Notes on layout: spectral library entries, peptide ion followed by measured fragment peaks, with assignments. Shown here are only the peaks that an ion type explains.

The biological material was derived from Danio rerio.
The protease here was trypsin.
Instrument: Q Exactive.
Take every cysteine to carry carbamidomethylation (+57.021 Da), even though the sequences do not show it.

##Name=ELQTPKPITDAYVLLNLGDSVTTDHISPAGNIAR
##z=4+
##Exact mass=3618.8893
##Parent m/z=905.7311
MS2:
454.230/17.2 = b4-H2O
472.239/13.9 = b4
562.302/34.2 = b10++
588.815/16.3 = b11-H2O++
589.317/21.8 = b11-NH3++
597.820/34.9 = b11++
670.848/13.7 = b12-NH3++
679.353/49.0 = b12++
698.396/57.8 = y7
728.887/24.1 = b13++
729.392/25.6 = b13++ M+1
769.894/22.9 = y15++
770.401/26.7 = y15++ M+1
785.426/100.0 = y8
855.922/91.0 = y17++
898.516/26.0 = y9
912.472/31.7 = y18++
960.479/15.1 = y19-H2O++
969.484/63.9 = y19++
1017.525/13.6 = y20-NH3++
1026.033/47.8 = y20++
1035.570/34.1 = y10
1074.051/14.3 = y21-NH3++
1082.561/29.6 = y21++
1123.578/24.2 = b10
1150.590/20.2 = y11
1177.593/18.7 = b11-NH3
1194.634/91.1 = b11
1251.636/23.5 = y12
1352.695/37.8 = y13
1357.697/37.0 = b12
1456.761/19.7 = b13
Conf.: secure, 98%

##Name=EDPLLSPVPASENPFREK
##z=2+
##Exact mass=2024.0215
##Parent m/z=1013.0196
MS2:
169.133/3.2 = int PV-CO
183.149/19.4 = int PL-CO
185.092/2.9 = int SP
197.129/2.5 = int PV
201.123/4.9 = int LS
211.144/25.9 = int PL
245.077/8.1 = b2
280.165/2.4 = int LSP-H2O
284.161/2.9 = int SPV
298.175/4.3 = int LSP
324.119/21.4 = b3-H2O
324.227/14.5 = int PLL
326.170/7.8 = int DPL
342.129/15.1 = b3
411.260/14.4 = int PLLS
427.219/11.2 = a4
437.203/16.4 = b4-H2O
455.213/23.4 = b4
540.298/4.6 = a5
550.287/5.2 = b5-H2O
568.298/24.0 = b5
587.795/14.7 = y10++
607.382/4.1 = int PLLSPV
655.330/19.1 = b6
676.378/11.0 = y5
685.858/6.3 = y12++
729.372/10.8 = y13++
773.398/2.7 = y6-NH3
785.914/3.6 = y14++
790.418/7.3 = y6
851.445/3.7 = b8
881.971/5.4 = y16-H2O++
890.982/19.8 = y16++
891.483/30.5 = y16++ M+1
1004.018/3.7 = parent-H2O++
1004.515/5.4 = parent-H2O++ M+1
1006.497/4.8 = y8
1077.529/2.9 = y9
1157.557/4.7 = y10-NH3
1174.583/70.8 = y10
1273.651/7.0 = y11
1352.698/3.0 = y12-H2O
1353.691/4.2 = y12-H2O M+1
1370.705/100.0 = y12
1439.715/4.7 = y13-H2O
1457.737/80.1 = y13
1570.826/16.5 = y14
1683.910/2.5 = y15
Conf.: secure, 99%

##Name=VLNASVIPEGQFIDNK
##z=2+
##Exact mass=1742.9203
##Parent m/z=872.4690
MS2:
120.080/7.7 = F immonium
129.102/13.4 = y1-H2O
147.112/5.9 = y1
158.092/5.2 = int NA-CO
185.165/19.7 = a2
186.087/11.0 = int NA
213.159/14.6 = b2
227.103/4.9 = int PE
228.134/9.0 = int LN
240.133/7.5 = int ASV-H2O
258.143/4.0 = int ASV
261.156/7.1 = y2
299.171/8.8 = int LNA
327.201/15.9 = b3
370.244/3.9 = a4
372.188/4.6 = int NASV
376.185/8.7 = y3
398.239/9.9 = b4
412.181/9.3 = int PEGQ
467.261/16.9 = b5-H2O
485.272/8.4 = b5
489.267/6.8 = y4
559.250/9.3 = int PEGQF
566.328/19.1 = b6-H2O
584.338/8.5 = b6
636.329/9.2 = y5
821.414/15.6 = y7
1029.507/6.6 = y9-H2O
1030.489/14.2 = y9-NH3
1047.509/100.0 = y9
1160.594/25.4 = y10
1259.654/9.1 = y11
1346.685/10.2 = y12
Conf.: secure, 99%

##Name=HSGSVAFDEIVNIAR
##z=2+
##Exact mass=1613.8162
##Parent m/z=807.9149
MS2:
120.081/21.1 = F immonium
175.119/30.6 = y1
187.107/28.1 = int SV
197.103/17.3 = a2
225.098/100.0 = b2
246.156/23.8 = y2
282.118/7.8 = b3
351.140/16.8 = b4-H2O
369.150/16.2 = b4
440.226/11.5 = a5
450.208/23.5 = b5-H2O
468.219/16.7 = b5
473.282/10.0 = y4
511.261/7.6 = a6
521.246/9.5 = b6-H2O
539.256/15.8 = b6
572.348/12.3 = y5
685.434/18.7 = y6
798.909/67.2 = parent-H2O++
801.350/10.1 = b8
814.478/48.1 = y7
929.503/28.3 = y8
1043.477/7.6 = b10
1076.572/53.8 = y9
1147.608/79.8 = y10
1246.671/24.9 = y11
1333.705/21.7 = y12
1390.733/96.7 = y13
1459.739/7.3 = y14-H2O
1460.744/7.4 = y14-NH3
1477.760/79.2 = y14
Conf.: secure, 99%

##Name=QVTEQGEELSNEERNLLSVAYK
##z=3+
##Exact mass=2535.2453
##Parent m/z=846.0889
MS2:
183.113/79.6 = int VT-H2O
200.139/100.0 = a2
201.123/35.0 = int VT
210.123/20.7 = b2-H2O
211.108/16.1 = b2-NH3
228.134/35.8 = b2
310.175/52.3 = y2
311.174/17.3 = b3-H2O
312.153/31.8 = b3-NH3
359.155/13.7 = int TEQ
381.213/37.8 = y3
440.213/19.0 = b4-H2O
480.281/17.4 = y4
567.314/28.2 = y5
761.891/28.3 = y13++
818.438/35.4 = y14++
840.082/85.7 = parent-H2O+++
882.955/22.8 = y15++
967.478/14.3 = y17-NH3++
975.990/90.3 = y17++
1020.487/17.7 = b18-NH3++
1031.508/48.6 = y18-NH3++
1040.012/29.3 = y18++
1069.524/27.8 = b19-H2O++
1104.542/20.4 = y19++
1105.033/41.2 = b20-H2O++
1155.063/79.7 = y20++
Conf.: secure, 99%

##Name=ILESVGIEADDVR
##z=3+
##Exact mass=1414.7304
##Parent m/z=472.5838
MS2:
102.055/21.8 = E immonium
175.118/22.6 = y1
199.180/17.8 = a2
227.175/13.9 = b2
244.128/4.6 = int SVG
257.159/5.5 = y2-NH3
274.186/100.0 = y2
302.097/3.9 = int ADD
312.154/5.1 = int LES-H2O
330.164/4.1 = int LES
356.217/4.7 = b3
371.190/12.8 = int GIEA
389.212/18.7 = y3
504.239/18.3 = y4
575.274/35.5 = y5
581.325/5.4 = b6-H2O
599.339/5.5 = b6
686.308/14.0 = y6-H2O
704.317/35.3 = y6
874.419/8.7 = y8
Conf.: secure, 99%